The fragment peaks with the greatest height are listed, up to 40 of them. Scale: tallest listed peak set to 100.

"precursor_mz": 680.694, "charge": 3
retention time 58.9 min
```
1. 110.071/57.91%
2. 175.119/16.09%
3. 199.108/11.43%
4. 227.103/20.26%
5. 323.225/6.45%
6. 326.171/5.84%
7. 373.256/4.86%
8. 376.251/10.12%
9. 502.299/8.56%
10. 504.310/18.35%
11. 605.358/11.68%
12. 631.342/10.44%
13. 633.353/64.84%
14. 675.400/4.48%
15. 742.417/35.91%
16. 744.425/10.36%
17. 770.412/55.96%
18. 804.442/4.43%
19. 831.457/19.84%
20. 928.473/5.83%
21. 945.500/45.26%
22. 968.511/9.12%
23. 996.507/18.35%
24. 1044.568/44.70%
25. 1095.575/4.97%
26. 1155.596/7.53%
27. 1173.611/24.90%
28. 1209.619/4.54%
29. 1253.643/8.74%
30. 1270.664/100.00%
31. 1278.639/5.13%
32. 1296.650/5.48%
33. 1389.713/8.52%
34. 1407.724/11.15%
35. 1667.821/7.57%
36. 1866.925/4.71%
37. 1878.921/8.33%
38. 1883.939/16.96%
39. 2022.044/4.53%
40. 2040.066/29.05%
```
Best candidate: [TMTpro]-AQEHPEVNSLEEVVR
Probability correct: 0.99
Close rivals: n/a
Modifications: a TMTpro tag on the N-terminus; Formula: C81[13C]7H143N23[15N]2O30; Calculated monoisotopic mass: 2039.0608 Da; Matched intensity: 93%; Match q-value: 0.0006; Neutral mass: 2039.060 Da; Order not shown by the fragments: none
Annotation:
175.119	y1
373.256	y3
502.299	y4
631.342	y5
744.425	y6
831.457	y7
945.500	y8
1044.568	y9
1173.611	y10
1270.664	y11
1407.724	y12
376.251	b1
504.310	b2
633.353	b3
770.412	b4
996.507	b6
1095.575	b7
1209.619	b8
1296.650	b9
1667.821	b12
928.473	y8-NH3
1155.596	y10-H2O
1253.643	y11-NH3
1389.713	y12-H2O
1278.639	b9-H2O
605.358	a3
742.417	a4
968.511	a6
2040.066	precursor
199.108	int(PE-CO)
227.103	int(PE)
326.171	int(PEV)
110.071	immonium H

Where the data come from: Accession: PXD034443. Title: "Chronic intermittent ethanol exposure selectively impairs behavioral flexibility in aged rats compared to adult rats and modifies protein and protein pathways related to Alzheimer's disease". Sampled organism(s): Rattus norvegicus. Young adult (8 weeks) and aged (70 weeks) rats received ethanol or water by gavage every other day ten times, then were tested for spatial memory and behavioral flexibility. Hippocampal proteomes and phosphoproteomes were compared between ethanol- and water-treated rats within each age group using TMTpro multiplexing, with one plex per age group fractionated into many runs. Sample conditions: material: hippocampus; time: young adult (8 weeks old at start); tmt mix: ethanol gavage and water gavage rats; fraction: 8. Proteolysis was carried out with trypsin. Recorded on Q Exactive HF.